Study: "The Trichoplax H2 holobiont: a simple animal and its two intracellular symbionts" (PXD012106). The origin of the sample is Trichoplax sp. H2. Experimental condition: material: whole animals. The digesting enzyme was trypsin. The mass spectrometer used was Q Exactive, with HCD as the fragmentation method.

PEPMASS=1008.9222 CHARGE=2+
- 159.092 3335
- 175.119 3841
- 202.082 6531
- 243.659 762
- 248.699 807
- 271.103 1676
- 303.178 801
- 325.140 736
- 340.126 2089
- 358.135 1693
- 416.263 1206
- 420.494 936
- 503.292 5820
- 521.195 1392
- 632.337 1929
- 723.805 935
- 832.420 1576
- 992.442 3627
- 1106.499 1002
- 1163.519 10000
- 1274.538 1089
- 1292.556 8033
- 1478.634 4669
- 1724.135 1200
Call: NSSSYWEGNC[Carbamidomethyl]EAESLQR - 0.99
Formula: C82H121N25O33S; Mass error: +0.9 ppm; Share of listed intensity explained: 89%; Cleavages seen: 12 of 16; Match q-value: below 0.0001; From protein: threonine--tRNA ligase (TRIADDRAFT_50865, B3S7Z1); Neutral mass: 2015.830 Da; Residues the ladder does not order: N1-S2, S3-Y5, E11-A12
Explained peaks: Imm-W = 159.092, y1 = 175.119, b2 = 202.082, b3-H2O = 271.103, y2 = 303.178, b4-H2O = 358.135, y3 = 416.263, y4 = 503.292, b5-H2O = 521.195, y5 = 632.337, y7 = 832.420, y8 = 992.442, y9 = 1106.499, y10 = 1163.519, y11-H2O = 1274.538, y11 = 1292.556, y12 = 1478.634